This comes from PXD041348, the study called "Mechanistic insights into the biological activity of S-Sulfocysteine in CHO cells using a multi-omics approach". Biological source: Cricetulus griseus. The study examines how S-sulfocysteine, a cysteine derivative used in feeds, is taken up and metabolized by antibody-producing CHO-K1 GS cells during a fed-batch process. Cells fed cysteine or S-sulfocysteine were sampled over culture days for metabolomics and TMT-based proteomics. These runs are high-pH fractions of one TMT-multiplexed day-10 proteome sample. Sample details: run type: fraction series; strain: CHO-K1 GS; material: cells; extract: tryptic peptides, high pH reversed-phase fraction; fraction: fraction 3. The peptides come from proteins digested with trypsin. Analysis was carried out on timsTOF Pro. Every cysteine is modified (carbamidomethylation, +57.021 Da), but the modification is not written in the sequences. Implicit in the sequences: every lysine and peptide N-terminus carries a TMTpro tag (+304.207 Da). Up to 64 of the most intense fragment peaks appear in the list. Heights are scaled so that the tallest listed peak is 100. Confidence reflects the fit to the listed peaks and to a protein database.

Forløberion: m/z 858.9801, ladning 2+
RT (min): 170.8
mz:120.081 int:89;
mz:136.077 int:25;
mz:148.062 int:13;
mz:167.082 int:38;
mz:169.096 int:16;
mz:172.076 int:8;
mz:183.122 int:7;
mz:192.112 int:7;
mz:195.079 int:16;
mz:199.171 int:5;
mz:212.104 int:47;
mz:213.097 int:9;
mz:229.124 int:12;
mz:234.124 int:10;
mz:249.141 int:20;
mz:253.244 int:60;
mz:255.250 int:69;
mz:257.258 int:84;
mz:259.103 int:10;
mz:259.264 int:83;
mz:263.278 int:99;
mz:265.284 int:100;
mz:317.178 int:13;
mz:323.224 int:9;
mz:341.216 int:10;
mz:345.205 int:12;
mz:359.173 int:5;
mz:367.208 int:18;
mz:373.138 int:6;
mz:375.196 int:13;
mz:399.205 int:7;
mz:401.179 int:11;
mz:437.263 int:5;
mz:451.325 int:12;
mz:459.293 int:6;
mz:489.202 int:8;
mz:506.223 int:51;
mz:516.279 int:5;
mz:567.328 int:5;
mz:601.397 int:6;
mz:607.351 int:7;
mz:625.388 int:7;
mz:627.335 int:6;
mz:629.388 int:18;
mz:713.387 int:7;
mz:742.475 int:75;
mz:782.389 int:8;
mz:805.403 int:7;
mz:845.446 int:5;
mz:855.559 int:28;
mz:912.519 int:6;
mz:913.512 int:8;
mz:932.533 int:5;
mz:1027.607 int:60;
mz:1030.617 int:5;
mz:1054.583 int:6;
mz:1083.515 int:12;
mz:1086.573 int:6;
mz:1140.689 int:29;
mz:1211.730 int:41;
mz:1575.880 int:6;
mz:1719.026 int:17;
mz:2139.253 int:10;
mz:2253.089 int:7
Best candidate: PGGLLLGDLAPNFE [confident, 99%]
Modifications: only the fixed ones; Share of listed intensity explained: 31%; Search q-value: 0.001; Protein: Peroxiredoxin-6 (Prdx6, A0A8C2LBB3); Taxon: Cricetulus griseus; Measured neutral mass: 1715.946 Da; Peptide ends: one end was not made by the enzyme
Annotated peaks:
Imm-F	120.08
y1	148.06
int GGLL	341.22
int PNF	359.17
y4-17	489.20
y4	506.22
a4	601.40
b4	629.39
b5	742.48
b6	855.56
b8	1027.61
b9	1140.69
b10	1211.73